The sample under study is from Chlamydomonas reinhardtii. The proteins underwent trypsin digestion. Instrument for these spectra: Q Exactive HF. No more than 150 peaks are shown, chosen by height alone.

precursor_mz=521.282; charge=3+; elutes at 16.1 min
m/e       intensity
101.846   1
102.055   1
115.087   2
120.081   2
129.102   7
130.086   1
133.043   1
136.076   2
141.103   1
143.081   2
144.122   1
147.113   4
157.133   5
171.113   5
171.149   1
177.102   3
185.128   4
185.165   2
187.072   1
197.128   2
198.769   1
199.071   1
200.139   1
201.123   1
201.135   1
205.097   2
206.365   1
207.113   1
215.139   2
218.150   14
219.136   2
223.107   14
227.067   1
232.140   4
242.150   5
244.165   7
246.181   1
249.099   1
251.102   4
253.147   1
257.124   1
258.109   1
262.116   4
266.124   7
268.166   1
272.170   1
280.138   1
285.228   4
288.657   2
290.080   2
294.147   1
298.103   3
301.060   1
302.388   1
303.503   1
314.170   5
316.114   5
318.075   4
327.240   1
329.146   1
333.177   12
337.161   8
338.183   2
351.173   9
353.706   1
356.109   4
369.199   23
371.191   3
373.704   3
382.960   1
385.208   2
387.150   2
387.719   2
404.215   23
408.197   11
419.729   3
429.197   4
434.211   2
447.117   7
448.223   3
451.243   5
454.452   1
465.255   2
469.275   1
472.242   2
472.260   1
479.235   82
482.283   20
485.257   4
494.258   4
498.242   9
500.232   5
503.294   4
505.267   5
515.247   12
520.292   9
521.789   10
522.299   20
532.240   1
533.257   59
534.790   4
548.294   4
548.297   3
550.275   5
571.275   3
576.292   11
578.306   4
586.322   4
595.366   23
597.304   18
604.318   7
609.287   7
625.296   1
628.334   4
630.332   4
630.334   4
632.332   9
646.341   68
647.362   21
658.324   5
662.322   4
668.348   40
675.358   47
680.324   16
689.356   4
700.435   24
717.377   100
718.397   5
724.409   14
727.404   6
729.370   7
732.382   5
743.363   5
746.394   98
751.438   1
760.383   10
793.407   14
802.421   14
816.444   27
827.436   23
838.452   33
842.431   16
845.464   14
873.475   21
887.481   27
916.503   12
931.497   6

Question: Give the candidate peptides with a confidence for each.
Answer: AAAHQPVAVAIEADAK
Confidence: confident, 99%

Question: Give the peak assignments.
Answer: {"102.055": "imm. E", "115.087": "a2", "129.102": "y1-H2O", "130.086": "y1-NH3", "143.081": "b2", "147.113": "y1", "157.133": "internal AI-CO", "171.113": "internal VA", "185.128": "internal AI", "187.072": "internal AD", "197.128": "internal PV", "200.139": "y2-H2O", "201.123": "y2-NH3", "218.150": "y2", "242.150": "internal AVA", "258.109": "internal ADA", "266.124": "internal HQ", "268.166": "internal PVA", "280.138": "b6-NH3 2+", "298.103": "internal EAD-H2O", "314.170": "internal AIE", "316.114": "internal EAD", "333.177": "y3", "337.161": "internal AHQ", "338.183": "b7 2+", "351.173": "b4", "373.704": "b8 2+", "385.208": "internal AIEA", "387.150": "internal EADA", "404.215": "y4", "408.197": "internal AAHQ", "429.197": "internal IEAD", "451.243": "a5", "479.235": "b5", "515.247": "y5-H2O", "533.257": "y5", "548.294": "a6", "576.292": "b6", "628.334": "y6-H2O", "646.341": "y6", "647.362": "a7", "658.324": "b7-NH3", "675.358": "b7", "717.377": "y7", "718.397": "a8", "729.370": "b8-NH3", "746.394": "b8", "816.444": "y8", "845.464": "b9", "887.481": "y9", "916.503": "b10"}

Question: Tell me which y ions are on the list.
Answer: y1, y2, y3, y4, y5, y6, y7, y8 and y9.

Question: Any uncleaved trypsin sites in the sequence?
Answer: No.

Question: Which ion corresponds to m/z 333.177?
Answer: That peak, m/z 333.177, is y3: the last 3 residues (DAK), charge 1+.